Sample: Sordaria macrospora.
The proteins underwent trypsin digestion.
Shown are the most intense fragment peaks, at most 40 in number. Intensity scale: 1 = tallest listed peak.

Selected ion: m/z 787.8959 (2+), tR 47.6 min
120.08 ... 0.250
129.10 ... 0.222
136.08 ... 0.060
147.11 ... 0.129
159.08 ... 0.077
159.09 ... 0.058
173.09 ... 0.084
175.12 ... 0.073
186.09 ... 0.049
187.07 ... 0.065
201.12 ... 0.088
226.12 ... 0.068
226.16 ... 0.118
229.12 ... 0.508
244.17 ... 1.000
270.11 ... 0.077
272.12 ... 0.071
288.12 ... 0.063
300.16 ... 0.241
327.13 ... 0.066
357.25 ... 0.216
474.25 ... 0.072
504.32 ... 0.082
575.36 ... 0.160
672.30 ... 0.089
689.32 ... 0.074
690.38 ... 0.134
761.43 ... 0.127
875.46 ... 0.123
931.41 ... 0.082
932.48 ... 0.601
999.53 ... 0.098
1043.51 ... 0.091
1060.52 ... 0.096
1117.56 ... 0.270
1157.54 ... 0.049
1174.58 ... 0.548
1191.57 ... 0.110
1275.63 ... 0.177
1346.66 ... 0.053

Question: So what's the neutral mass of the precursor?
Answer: 1573.777 Da, found by subtracting 1.00728 from the m/z and multiplying the difference by 2.

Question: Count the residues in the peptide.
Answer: 16 residues in total.

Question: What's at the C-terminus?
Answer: Lysine (K)

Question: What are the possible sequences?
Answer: IDATGGQGNADAFLPK
Certainty: 99%

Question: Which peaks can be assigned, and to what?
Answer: 244.17 y(2) | 932.48 y(9) | 1174.58 y(12) | 229.12 b(2) | 1117.56 y(11) | 120.08 immonium F | 300.16 b(3) | 129.10 y(1)-H2O | 357.25 y(3) | 1275.63 y(13) | 575.36 y(5) | 690.38 y(6) | 147.11 y(1) | 761.43 y(7) | 875.46 y(8) | 226.16 y(2)-H2O | 1043.51 y(10)-NH3 | 201.12 a(2) | 173.09 int. AT | 504.32 y(4) | 159.08 int. TG | 270.11 int. DAT-H2O | 187.07 int. DA | 288.12 int. DAT | 1346.66 y(14) | 186.09 int. GQ | 1157.54 y(12)-NH3

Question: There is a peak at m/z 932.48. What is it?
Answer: The peak at m/z 932.48 comes from y(9), that is, the last 9 residues (GNADAFLPK), charge 1+.

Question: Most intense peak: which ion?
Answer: m/z 244.17, ion y(2), the last 2 residues (PK), charge 1+.

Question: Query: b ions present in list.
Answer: b2 and b3.